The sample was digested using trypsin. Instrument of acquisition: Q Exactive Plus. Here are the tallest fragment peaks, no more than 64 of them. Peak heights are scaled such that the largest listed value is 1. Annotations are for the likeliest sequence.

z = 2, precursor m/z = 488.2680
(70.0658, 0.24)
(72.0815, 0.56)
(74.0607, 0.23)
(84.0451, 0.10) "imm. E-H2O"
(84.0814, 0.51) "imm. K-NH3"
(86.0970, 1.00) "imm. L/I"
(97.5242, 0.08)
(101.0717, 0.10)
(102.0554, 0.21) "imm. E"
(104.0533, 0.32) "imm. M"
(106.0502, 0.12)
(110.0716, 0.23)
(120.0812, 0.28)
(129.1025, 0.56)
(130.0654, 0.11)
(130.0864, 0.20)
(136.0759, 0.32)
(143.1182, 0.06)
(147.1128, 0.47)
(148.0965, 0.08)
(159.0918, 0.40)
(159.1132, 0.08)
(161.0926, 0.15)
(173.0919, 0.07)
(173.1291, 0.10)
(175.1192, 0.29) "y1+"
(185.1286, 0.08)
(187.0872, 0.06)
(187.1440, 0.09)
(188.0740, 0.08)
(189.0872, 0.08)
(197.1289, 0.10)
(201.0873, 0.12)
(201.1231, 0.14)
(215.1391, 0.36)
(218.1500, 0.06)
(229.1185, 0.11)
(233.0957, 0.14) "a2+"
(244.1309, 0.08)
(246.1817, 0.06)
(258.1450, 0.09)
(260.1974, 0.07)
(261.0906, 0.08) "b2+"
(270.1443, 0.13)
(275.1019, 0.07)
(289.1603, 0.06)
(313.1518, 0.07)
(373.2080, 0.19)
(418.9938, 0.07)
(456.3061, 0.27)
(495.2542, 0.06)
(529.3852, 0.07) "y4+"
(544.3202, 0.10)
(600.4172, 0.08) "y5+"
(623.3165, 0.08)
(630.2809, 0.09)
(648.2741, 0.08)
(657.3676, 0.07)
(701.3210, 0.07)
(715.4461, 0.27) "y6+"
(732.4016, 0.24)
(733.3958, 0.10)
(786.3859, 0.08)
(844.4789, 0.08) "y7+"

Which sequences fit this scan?
MEDALIKR
Match confidence: 0.85